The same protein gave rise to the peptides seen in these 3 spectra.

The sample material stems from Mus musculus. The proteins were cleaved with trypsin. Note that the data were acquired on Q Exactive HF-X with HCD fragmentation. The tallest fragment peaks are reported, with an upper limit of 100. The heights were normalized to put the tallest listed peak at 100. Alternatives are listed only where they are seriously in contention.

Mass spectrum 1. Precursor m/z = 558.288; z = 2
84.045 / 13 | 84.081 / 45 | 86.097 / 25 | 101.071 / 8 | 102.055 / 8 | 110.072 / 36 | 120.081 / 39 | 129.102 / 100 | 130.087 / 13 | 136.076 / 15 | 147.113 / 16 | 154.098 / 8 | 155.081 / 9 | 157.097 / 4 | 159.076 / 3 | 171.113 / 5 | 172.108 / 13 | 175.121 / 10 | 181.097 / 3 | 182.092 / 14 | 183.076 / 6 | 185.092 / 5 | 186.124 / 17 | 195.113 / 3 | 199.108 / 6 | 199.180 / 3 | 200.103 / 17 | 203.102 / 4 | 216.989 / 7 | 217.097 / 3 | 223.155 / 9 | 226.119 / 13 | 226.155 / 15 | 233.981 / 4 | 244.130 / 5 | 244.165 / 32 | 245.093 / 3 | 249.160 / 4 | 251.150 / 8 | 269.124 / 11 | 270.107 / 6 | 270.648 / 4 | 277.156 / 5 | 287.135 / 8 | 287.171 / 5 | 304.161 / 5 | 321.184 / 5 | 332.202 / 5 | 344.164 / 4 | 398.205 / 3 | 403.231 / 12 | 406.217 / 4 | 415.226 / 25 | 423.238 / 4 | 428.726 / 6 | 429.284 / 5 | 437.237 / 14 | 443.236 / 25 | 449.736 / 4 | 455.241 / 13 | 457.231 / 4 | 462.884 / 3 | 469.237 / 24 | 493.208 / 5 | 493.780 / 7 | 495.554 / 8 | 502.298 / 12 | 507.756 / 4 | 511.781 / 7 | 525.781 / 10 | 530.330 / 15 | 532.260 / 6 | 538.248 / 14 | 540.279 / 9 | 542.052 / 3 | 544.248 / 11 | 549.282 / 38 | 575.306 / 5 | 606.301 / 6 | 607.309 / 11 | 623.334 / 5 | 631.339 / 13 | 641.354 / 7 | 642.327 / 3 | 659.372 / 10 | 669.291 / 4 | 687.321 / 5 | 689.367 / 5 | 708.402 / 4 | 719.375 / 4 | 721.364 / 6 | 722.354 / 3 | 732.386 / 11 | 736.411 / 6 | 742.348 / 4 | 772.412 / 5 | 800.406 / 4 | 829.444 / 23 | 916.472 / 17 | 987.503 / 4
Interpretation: QASPTEVVER
Estimated confidence: near certain, 99%
Also possible: -
Matched peaks: {"imm(E-H2O)": 84.05, "a1+": 101.07, "imm(E)": 102.06, "a2+": 172.11, "y1+": 175.12, "b2-H2O+": 182.09, "b2-NH3+": 183.08, "b2+": 200.10, "b3-H2O+": 269.12, "b3-NH3+": 270.11, "b3+": 287.14, "y2+": 304.16, "y3+": 403.23, "y7-H2O++": 406.22, "y7++": 415.23, "y8-H2O++": 449.74, "internal EVVE": 457.23, "y4+": 502.30, "precursor-H2O++": 549.28, "y5+": 631.34, "y6+": 732.39, "y7+": 829.44, "y8+": 916.47, "y9+": 987.50}
Likely interfering peptide: RTGQPM[Oxidation]IHIYLDKETGKPK (4+, m/z 557.80): y1+ 147.11, y2+ 244.17, y4+ 429.28, b4+ 443.24, y5+ 530.33, y6+ 659.37, b6+ 687.32, b7+ 800.41

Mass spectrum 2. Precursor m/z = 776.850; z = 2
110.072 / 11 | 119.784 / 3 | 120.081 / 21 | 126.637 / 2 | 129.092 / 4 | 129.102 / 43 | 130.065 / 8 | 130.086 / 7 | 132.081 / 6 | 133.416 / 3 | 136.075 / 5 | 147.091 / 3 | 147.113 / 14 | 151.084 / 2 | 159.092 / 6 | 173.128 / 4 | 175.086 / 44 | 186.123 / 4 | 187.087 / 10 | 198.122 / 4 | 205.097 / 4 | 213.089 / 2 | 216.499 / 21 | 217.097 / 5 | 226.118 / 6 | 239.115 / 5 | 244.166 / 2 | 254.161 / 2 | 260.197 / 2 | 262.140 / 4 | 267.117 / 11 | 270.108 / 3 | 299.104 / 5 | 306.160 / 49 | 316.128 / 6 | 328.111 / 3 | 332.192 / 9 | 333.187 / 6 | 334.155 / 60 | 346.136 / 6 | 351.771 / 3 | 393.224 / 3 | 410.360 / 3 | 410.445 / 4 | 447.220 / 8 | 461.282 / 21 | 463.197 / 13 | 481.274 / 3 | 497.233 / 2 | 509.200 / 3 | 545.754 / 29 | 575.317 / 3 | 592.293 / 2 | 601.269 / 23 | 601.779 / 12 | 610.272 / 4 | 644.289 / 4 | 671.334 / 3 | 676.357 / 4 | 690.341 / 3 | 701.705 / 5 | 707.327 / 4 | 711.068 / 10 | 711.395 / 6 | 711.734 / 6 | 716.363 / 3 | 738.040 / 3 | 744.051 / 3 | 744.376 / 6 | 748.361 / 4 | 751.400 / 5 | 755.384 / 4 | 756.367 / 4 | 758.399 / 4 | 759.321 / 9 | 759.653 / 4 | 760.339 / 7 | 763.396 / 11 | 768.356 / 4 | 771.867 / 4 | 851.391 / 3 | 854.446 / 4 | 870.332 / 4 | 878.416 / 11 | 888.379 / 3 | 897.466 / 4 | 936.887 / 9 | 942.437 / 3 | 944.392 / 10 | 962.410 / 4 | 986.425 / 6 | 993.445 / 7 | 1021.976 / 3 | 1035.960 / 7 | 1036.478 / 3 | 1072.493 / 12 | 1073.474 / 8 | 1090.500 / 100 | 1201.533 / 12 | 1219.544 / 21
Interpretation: FWEPDDSTKDGQK
Estimated confidence: near certain, 99%
Also possible: -
Matched peaks: {"imm(F)": 120.08, "y1-H2O+": 129.10, "y1-NH3+": 130.09, "y1+": 147.11, "imm(W)": 159.09, "internal PD": 213.09, "a2+": 306.16, "internal WE": 316.13, "y3+": 332.19, "b2+": 334.16, "y4+": 447.22, "b3+": 463.20, "y9++": 497.23, "y10++": 545.75, "y5+": 575.32, "y11-H2O++": 601.27, "y11++": 610.27, "internal PDDSTK": 644.29, "y6+": 676.36, "y7+": 763.40, "y8+": 878.42, "y9+": 993.45, "y10-H2O+": 1072.49, "y10-NH3+": 1073.47, "y10+": 1090.50, "y11-H2O+": 1201.53, "y11+": 1219.54}

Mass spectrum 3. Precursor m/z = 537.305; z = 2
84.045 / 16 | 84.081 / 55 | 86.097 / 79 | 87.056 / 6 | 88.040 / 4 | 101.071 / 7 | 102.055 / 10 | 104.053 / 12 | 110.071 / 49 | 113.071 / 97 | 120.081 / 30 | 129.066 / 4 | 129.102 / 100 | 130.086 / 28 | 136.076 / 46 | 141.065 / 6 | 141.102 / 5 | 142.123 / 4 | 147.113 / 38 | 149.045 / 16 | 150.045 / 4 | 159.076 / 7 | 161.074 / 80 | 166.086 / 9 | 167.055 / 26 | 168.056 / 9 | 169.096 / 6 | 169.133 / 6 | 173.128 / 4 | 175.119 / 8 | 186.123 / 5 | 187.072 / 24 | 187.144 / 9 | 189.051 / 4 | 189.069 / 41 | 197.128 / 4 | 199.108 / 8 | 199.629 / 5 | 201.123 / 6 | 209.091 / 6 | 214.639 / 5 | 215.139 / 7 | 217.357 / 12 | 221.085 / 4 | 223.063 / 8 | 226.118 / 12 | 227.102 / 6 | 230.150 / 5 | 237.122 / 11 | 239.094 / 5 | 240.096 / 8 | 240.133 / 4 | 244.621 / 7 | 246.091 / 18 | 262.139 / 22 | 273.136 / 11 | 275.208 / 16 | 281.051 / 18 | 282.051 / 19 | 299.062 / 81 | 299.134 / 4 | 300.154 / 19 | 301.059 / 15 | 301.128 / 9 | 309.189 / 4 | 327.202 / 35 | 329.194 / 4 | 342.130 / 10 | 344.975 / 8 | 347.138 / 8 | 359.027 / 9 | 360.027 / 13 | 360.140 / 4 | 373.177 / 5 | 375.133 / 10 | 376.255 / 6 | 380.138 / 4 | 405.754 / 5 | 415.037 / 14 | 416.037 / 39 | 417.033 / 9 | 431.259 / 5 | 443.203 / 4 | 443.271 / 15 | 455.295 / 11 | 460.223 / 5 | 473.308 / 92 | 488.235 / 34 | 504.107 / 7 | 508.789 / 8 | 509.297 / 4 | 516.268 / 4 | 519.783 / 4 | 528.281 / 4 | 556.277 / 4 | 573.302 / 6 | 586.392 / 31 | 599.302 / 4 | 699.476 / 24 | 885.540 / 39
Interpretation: GMGELLPTKK
Estimated confidence: near certain, 99%
Also possible: -
Matched peaks: {"imm(E-H2O)": 84.05, "imm(K-NH3)": 84.08, "imm(L/I)": 86.10, "imm(E)": 102.06, "imm(M)": 104.05, "y1-H2O+": 129.10, "y1-NH3+": 130.09, "y1+": 147.11, "a2+": 161.07, "b2+": 189.07, "b3+": 246.09, "y2+": 275.21, "internal GEL": 300.15, "internal PTK": 327.20, "a4+": 347.14, "b4+": 375.13, "y3+": 376.26, "y7-H2O++": 405.75, "y8++": 443.27, "y4-H2O+": 455.30, "y4+": 473.31, "y9++": 508.79, "y5+": 586.39, "y6+": 699.48, "y8+": 885.54}

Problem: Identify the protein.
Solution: Pumilio homolog 2 (Pum2, Q80U58).

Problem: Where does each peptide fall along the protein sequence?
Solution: GMGELLPTKK (14-23), FWEPDDSTKDGQK (24-36), QASPTEVVER (179-188).

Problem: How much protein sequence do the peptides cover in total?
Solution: Covered residues: 33/1066 (3%).